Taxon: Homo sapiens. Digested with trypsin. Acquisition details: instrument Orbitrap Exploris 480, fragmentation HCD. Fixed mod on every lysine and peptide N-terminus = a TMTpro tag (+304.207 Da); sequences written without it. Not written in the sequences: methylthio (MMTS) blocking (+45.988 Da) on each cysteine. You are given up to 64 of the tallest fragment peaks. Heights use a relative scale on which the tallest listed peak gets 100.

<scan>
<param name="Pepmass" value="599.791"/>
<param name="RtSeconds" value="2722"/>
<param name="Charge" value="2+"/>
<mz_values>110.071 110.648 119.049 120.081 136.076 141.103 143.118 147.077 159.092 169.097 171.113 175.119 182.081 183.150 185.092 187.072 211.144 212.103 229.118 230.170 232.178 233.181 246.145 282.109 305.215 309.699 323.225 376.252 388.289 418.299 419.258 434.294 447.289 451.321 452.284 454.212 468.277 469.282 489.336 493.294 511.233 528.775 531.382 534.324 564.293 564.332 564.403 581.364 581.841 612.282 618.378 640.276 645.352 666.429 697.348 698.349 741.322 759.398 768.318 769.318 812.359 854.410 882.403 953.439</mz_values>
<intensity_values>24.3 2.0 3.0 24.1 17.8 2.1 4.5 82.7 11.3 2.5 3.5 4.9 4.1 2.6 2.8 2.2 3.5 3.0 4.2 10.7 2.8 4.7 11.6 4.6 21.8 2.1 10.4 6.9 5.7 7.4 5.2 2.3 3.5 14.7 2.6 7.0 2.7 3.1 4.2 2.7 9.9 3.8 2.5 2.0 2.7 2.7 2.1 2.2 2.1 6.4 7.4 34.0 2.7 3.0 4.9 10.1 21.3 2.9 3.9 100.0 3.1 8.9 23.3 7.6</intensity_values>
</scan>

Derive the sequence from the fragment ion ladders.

The neutral mass is 1197.567 Da for the 2+ precursor at m/z 599.791.

For the b series, read from the N-terminus and start from a proton (1.007):
b1 454.212: +453.205 = C(+45.99) with the terminal +304.21
b2 511.233: +57.021 = G
b3 640.276: +129.043 = E
b4 769.318: +129.042 = E
b5 882.403: +113.085 = L/I
b6 953.439: +71.036 = A
Between the last b ion and the whole peptide (MH+ - H2O): 227.13 = a gap (could be A + R, or L/I + N, or Q + V, in either order)

These singly charged ions give only part of the sequence: CGEELA<gap 227.13>. L = Leu or Ile.

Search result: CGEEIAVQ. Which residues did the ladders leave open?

The gap of 227.13 is VQ, calculated 227.127.
The peptide's calculated mass is 1197.569 Da.

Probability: 99%
Explained peaks: 143.118 [int(AV-CO)], 147.077 [y1], 171.113 [int(AV)], 187.072 [int(GE)], 229.118 [y2-NH3], 246.145 [y2], 305.215 [whole tag], 454.212 [b1], 511.233 [b2], 612.282 [a3], 640.276 [b3], 741.322 [a4], 769.318 [b4], 854.410 [a5], 882.403 [b5], 953.439 [b6]